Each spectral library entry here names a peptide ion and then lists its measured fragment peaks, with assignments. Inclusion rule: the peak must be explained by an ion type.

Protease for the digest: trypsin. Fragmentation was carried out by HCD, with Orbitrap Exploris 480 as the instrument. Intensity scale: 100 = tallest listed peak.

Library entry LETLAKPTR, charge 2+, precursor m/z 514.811
175.122: 7 [y1]; 215.141: 44 [a2]; 243.135: 46 [b2]; 326.174: 15 [b3-H2O]; 343.226: 13 [y6^2+];
344.184: 33 [b3]; 373.223: 41 [y3]; 384.743: 8 [y7-H2O^2+]; 393.747: 61 [y7^2+]; 449.263: 14 [y8-H2O^2+];
458.273: 15 [y8^2+]; 501.318: 30 [y4]; 505.807: 14 [precursor-H2O^2+]; 572.355: 100 [y5]; 685.437: 39 [y6];
786.487: 92 [y7]; 915.529: 21 [y8]
Confidence: firm

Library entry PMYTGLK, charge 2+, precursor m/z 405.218
104.054: 8 [immonium M]; 129.103: 44 [y1-H2O]; 130.087: 28 [y1-NH3]; 136.077: 7 [immonium Y]; 147.114: 42 [y1];
201.107: 68 [a2]; 229.102: 25 [b2]; 260.198: 11 [y2]; 265.119: 3 [int YT]; 267.115: 4 [int MY-CO];
272.164: 5 [int TGL]; 295.112: 4 [int MY]; 304.132: 12 [int YTG-H2O]; 317.220: 25 [y3]; 322.141: 15 [int YTG];
364.170: 3 [a3]; 392.168: 6 [b3]; 418.269: 32 [y4]; 532.224: 5 [b5-H2O]; 581.331: 90 [y5];
694.363: 4 [y6-H2O]; 712.375: 100 [y6]
Confidence: firm

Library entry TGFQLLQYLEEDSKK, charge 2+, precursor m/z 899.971
101.072: 9 [immonium Q]; 120.081: 46 [immonium F]; 129.103: 17 [y1-H2O]; 136.077: 6 [immonium Y]; 147.114: 6 [y1];
159.078: 5 [b2]; 214.158: 6 [int QL-CO]; 242.151: 10 [int QL]; 276.135: 25 [int FQ]; 306.145: 22 [b3];
333.157: 13 [int GFQ]; 355.238: 10 [int QLL]; 362.243: 15 [y3]; 406.210: 8 [a4]; 434.207: 55 [b4];
477.270: 18 [y4]; 519.295: 18 [a5]; 529.280: 16 [b5-H2O]; 530.264: 13 [b5-NH3]; 547.290: 52 [b5];
606.315: 18 [y5]; 632.377: 7 [a6]; 642.364: 11 [b6-H2O]; 643.355: 6 [b6-NH3]; 660.375: 21 [b6];
717.353: 6 [y6-H2O]; 735.357: 38 [y6]; 738.398: 11 [y12-H2O^2+]; 738.889: 19 [y12-NH3^2+]; 747.402: 9 [y12^2+];
788.433: 9 [b7]; 820.931: 10 [y13^2+]; 848.443: 32 [y7]; 890.968: 10 [precursor-H2O^2+]; 891.446: 22 [precursor-NH3^2+];
951.494: 10 [b8]; 994.478: 6 [y8-NH3]; 1011.507: 77 [y8]; 1121.552: 12 [y9-H2O]; 1122.539: 37 [y9-NH3];
1139.566: 84 [y9]; 1252.647: 100 [y10]; 1348.716: 6 [y11-NH3]; 1365.732: 58 [y11]; 1476.772: 9 [y12-NH3];
1493.798: 13 [y12]
Confidence: firm

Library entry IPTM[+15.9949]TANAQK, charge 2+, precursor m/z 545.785
101.071: 6 [immonium Q]; 129.103: 15 [y1-H2O]; 130.086: 4 [y1-NH3]; 147.113: 14 [y1]; 171.114: 8 [int PT-CO];
183.149: 5 [a2]; 199.107: 7 [int PT]; 211.144: 7 [b2]; 257.162: 2 [y2-H2O]; 258.146: 4 [y2-NH3];
275.170: 5 [y2]; 328.130: 2 [int PTM[+15.9949]-H2O]; 346.143: 3 [int PTM[+15.9949]]; 346.207: 6 [y3]; 431.706: 4 [y8-H2O^2+];
440.711: 7 [y8^2+]; 460.244: 3 [y4]; 480.236: 11 [y9-H2O^2+]; 480.726: 7 [y9-NH3^2+]; 489.242: 100 [y9^2+];
513.779: 5 [precursor-CH4SO^2+]; 531.287: 8 [y5]; 632.325: 14 [y6]; 715.371: 7 [y7-CH4SO]; 745.344: 3 [b7];
779.372: 13 [y7]; 862.395: 3 [y8-H2O]; 880.426: 30 [y8]; 944.435: 3 [b9]; 977.474: 12 [y9]
Confidence: firm